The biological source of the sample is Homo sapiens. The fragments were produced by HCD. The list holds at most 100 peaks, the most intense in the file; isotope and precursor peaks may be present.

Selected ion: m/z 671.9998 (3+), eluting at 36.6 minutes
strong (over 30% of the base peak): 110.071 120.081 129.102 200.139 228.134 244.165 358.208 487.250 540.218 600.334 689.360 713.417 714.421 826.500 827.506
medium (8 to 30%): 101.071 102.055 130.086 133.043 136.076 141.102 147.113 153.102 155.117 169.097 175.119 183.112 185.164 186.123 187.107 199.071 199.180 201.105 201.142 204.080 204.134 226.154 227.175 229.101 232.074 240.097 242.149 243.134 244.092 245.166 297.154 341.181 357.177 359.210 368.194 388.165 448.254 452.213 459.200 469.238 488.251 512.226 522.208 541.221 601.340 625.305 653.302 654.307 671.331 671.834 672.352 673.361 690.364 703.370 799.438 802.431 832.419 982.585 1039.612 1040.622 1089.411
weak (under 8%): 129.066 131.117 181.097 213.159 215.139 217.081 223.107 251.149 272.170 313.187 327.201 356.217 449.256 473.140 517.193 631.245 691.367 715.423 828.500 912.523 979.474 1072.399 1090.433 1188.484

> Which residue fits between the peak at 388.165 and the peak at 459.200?
Gap of 71.035 observed, consistent with residue mass 71.037 for alanine (A).

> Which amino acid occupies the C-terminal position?
K (lysine).

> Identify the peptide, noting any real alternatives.
NIC(cam)AN(deam)GSEQGGVLLLENPK
Estimated probability: 0.95

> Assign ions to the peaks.
200.139 a2 | 600.334 y5 | 244.165 y2 | 713.417 y6 | 826.500 y7 | 358.208 y3 | 827.506 y7 M+1 | 487.250 y4 | 228.134 b2 | 129.102 y1-H2O | 714.421 y6 M+1 | 199.180 internal LL-CO | 601.340 y5 M+1 | 147.113 y1 | 1039.612 y10 | 227.175 internal LL | 388.165 b3 | 102.055 imm. E | 133.043 imm. C(cam) | 101.071 imm. Q | 341.181 y3-NH3 | 226.154 y2-H2O | 1089.411 b11 | 1040.622 y10 M+1 | 232.074 internal C(cam)A | 130.086 y1-NH3 | 982.585 y9 | 459.200 b4 | 199.071 internal SE-H2O | 469.238 y4-H2O | 185.164 internal VL-CO | 204.080 internal C(cam)A-CO | 244.092 internal EN | 201.142 a2 M+1 | 359.210 y3 M+1 | 243.134 internal LE | 245.166 y2 M+1 | 357.177 internal LEN | 488.251 y4 M+1 | 215.139 internal LE-CO | 217.081 internal SE | 631.245 b6 | 327.201 internal GGVL | 213.159 internal VL | 1072.399 b11-NH3 | 715.423 y6 M+2 | 1188.484 b12 | 356.217 internal LLE

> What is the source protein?
Isoleucine--tRNA ligase, cytoplasmic (IARS1, P41252), residues 1086 to 1104.